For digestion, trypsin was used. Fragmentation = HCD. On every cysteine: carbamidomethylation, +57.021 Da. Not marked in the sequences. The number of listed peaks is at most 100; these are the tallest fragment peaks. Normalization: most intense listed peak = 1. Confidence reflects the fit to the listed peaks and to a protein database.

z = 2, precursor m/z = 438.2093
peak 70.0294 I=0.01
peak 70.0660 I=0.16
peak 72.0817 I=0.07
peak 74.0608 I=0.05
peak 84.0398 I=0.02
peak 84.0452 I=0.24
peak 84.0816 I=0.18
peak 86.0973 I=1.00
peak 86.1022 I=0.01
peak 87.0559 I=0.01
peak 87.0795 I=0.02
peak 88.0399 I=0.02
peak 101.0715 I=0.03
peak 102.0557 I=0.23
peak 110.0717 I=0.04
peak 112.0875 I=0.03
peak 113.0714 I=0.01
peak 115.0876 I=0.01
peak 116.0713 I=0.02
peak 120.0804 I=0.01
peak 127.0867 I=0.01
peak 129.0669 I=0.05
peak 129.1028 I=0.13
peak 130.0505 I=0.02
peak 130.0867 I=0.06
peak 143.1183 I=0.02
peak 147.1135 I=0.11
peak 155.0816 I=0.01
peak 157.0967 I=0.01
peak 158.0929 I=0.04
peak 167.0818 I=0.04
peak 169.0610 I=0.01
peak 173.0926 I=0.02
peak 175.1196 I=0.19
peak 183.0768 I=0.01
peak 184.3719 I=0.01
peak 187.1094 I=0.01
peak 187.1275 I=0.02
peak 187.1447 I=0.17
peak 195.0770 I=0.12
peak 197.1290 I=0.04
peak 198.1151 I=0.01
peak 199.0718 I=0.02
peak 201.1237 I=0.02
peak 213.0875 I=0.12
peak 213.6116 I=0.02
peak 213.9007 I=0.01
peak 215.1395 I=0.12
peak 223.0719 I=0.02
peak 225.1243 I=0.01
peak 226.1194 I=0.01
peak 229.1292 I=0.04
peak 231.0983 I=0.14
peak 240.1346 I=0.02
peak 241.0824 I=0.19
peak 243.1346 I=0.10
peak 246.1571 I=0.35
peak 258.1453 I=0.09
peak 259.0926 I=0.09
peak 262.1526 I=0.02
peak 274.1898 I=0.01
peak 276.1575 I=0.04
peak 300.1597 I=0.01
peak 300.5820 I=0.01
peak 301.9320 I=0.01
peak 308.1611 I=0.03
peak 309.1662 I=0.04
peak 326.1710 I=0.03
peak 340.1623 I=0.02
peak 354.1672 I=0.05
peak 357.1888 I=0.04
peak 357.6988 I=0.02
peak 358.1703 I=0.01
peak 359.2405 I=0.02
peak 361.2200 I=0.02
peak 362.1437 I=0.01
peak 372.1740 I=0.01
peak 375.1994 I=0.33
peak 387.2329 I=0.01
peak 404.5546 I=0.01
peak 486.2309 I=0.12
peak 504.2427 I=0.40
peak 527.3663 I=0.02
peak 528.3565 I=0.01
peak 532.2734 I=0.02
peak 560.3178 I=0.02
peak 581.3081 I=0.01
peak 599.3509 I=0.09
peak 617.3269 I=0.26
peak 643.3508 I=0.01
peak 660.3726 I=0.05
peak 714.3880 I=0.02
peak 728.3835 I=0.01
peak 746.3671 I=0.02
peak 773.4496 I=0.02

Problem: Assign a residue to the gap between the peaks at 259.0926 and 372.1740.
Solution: The observed gap, 113.0814, agrees with the residue mass of leucine or isoleucine (L/I), 113.0841.

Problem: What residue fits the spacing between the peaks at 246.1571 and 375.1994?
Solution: A gap of 129.0423 fits glutamate (E), residue mass 129.0426.

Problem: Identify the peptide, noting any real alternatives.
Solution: EELEEAR
Conf.: 0.98

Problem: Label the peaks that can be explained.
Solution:
y1 +R 175.1196
y2 +A 246.1571
y3 +E 375.1994
y4 +E 504.2427
y5 +L 617.3269
y5²⁺ 309.1662
y6 +E 746.3671
b2 +EE 259.0926
b3 +L 372.1740
y1-NH3 158.0929
y2-NH3 229.1292
y3-H2O 357.1888
y3-NH3 358.1703
y4-H2O 486.2309
y5-H2O²⁺ 300.1597
b2-H2O 241.0824
b3-H2O 354.1672
a1 102.0557
a2 231.0983
EL-CO internal 215.1395
EL-H2O internal 225.1243
EL internal 243.1346
Imm-E-H2O 84.0452
Imm-L/I 86.0973
Imm-R-NH3 112.0875

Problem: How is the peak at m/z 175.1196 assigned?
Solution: mz=175.1196; ion=y1; description=the last residue (R), charge 1+

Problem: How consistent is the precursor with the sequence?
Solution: Theoretical m/z 438.2089; mass error +0.9 ppm.